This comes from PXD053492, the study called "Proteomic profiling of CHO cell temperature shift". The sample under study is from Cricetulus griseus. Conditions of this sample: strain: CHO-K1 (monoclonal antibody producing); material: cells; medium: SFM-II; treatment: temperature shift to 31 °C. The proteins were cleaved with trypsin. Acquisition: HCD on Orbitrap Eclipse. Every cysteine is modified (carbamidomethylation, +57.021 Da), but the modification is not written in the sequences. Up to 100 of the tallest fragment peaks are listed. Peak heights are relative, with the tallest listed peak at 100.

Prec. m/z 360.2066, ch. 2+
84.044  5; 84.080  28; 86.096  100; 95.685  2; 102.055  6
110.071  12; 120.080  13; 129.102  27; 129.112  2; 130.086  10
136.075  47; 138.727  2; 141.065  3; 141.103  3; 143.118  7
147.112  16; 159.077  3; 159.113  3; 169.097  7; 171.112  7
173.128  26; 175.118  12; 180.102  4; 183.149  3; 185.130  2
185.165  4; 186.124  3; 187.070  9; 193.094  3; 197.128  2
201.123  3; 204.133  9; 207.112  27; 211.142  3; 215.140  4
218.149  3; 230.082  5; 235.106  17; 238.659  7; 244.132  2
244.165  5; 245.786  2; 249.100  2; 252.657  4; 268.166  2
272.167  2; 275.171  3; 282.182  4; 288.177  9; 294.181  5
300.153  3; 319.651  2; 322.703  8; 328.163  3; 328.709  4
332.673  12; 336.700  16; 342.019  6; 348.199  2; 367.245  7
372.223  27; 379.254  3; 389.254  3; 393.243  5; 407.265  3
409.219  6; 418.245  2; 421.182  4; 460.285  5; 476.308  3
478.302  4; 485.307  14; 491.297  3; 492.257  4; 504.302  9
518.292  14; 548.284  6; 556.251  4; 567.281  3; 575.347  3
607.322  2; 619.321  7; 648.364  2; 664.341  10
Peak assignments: 147.112 is y1 +K; 204.133 is y2 +G; 275.171 is y3 +A; 372.223 is y4 +P; 485.307 is y5 +L; 648.364 is y6 +Y; 235.106 is b2 +AY; 129.102 is y1-18; 130.086 is y1-17; 186.124 is y2-18; 207.112 is a2; 282.182 is internal LPA; 84.080 is K-17 immonium; 86.096 is L/I immonium; 136.075 is Y immonium
Likeliest peptide: AYLPAGK
Confidence: high
Modifications: none | Calculated monoisotopic mass: 718.4014 Da | Mass error: -3.8 ppm | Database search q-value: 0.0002 | Species: Cricetulus griseus | Observed mass: 718.399 Da